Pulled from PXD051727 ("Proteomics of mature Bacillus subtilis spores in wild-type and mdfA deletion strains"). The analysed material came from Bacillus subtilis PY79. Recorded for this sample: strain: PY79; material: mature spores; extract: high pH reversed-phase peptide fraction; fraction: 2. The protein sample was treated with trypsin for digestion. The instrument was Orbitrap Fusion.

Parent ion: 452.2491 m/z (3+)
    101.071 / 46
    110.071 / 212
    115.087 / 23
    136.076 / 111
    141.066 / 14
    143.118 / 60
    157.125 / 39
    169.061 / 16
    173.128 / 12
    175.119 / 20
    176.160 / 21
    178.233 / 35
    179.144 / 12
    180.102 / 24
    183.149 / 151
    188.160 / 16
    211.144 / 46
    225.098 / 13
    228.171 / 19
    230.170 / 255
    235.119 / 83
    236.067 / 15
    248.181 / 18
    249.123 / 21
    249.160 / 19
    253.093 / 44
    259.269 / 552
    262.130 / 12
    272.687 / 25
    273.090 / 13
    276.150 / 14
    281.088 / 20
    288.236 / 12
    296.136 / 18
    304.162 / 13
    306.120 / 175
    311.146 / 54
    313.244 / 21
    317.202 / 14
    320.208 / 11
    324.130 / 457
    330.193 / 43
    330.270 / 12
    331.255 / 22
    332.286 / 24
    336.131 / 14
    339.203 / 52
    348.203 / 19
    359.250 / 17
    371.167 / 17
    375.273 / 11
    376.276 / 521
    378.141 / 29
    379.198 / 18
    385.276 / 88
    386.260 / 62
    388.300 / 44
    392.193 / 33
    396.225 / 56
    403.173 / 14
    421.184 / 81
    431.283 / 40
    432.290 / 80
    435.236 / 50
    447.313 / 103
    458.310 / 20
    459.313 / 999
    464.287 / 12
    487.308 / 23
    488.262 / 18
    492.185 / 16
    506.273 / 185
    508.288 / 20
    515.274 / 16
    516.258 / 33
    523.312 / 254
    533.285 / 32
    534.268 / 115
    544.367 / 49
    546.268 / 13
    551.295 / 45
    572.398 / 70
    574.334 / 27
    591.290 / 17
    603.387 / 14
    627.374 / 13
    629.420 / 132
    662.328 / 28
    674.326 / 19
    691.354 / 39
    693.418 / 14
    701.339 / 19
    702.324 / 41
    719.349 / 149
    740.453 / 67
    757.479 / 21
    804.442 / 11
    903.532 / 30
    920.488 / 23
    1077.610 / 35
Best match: ADHPIQGLM[+15.9949]K[+229.1629] (confidence 0.99)
Mods: oxidation on M9 and a TMT 6/10/11-plex tag on K10; Formula: C56[13C]4H100N15[15N]O17S; Calculated mass: 1353.7278 Da; Precursor mass error: -1.7 ppm; Intensity explained: 59%; Cleavages seen: 7 of 9; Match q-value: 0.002; Observed mass: 1353.725 Da
Peaks accounted for:
101.071 → imm(Q)
110.071 → imm(H)
169.061 → b2-H2O
230.170 → whole tag
296.136 → a3
306.120 → b3-H2O
324.130 → b3
339.203 → internal-PIQ
348.203 → internal-HPI
359.250 → y1-NH3
376.276 → y1
396.225 → internal-PIQG
403.173 → b4-H2O
421.184 → b4
459.313 → y2-CH4SO
506.273 → a5
516.258 → b5-H2O
523.312 → y2
534.268 → b5
572.398 → y3-CH4SO
629.420 → y4-CH4SO
662.328 → b6
691.354 → a7
693.418 → y4
701.339 → b7-H2O
702.324 → b7-NH3
719.349 → b7
757.479 → y5-CH4SO